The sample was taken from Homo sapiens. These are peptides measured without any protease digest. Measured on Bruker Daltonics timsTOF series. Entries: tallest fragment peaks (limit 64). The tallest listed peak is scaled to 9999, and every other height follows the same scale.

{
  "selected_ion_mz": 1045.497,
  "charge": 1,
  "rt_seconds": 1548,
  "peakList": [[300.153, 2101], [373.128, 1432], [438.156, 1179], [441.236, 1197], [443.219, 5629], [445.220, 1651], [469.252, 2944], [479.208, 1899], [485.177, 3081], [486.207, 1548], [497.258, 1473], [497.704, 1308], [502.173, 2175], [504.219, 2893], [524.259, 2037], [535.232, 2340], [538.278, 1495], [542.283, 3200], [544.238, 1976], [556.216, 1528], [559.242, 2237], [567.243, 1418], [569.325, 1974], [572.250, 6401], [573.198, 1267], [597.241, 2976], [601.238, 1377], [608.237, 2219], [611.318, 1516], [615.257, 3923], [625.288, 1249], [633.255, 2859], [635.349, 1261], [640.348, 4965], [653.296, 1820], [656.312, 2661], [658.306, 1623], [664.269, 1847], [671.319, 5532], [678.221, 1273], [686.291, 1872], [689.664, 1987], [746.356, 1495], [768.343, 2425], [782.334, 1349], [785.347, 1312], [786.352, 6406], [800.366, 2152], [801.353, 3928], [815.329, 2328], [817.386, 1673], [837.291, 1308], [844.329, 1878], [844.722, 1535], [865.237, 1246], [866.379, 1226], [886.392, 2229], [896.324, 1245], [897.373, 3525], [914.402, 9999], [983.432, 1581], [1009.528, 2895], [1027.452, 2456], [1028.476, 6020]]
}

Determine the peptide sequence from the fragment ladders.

The precursor at m/z 1045.497 with charge 1+ has a neutral mass of 1044.490 Da.

y series | from C-terminus | start H2O + H+ (19.018):
y ion 504.219: +485.201 = a gap, left open
y ion 633.255: +129.036 = E
y ion 746.356: +113.101 = L/I
y ion 817.386: +71.030 = A
The gap from the last y ion to the whole peptide (MH+) is 228.11, which corresponds to a gap (could be D + L/I, or E + V, or M + P, in either order)

Take a proton (1.007) as the start and read the b series from the N-terminus:
b ion 300.153: +299.146 = a gap (could be L/I + W, in either order)
b ion 542.283: +242.130 = a gap (could be E + L/I, or K + N, in either order)
b ion 671.319: +129.036 = E
b ion 785.347: +114.028 = N
b ion 914.402: +129.055 = E
What is left from the last b ion to MH+ less water: 113.08 = L/I

So far the sequence reads (228.11 Da)ALEENEL, with masses in place of the unread parts. Mass does not tell L from I, so L stands for either.

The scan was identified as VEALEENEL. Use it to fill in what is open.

228.11: VE, 228.111 by calculation
Its calculated mass is 1044.498 Da, and the precursor gives 1044.490.

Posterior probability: 99%
Peak assignments:
b3: 300.153
EEN internal: 373.128
y4-H2O: 486.207
EENE internal: 502.173
y4: 504.219
b5-H2O: 524.259
b5: 542.283
y5-H2O: 615.257
y5: 633.255
b6-H2O: 653.296
b6: 671.319
y6: 746.356
b7-NH3: 768.343
b7: 785.347
y7-NH3: 800.366
y7: 817.386
b8-NH3: 897.373
b8: 914.402
precursor-H2O: 1027.452
precursor-NH3: 1028.476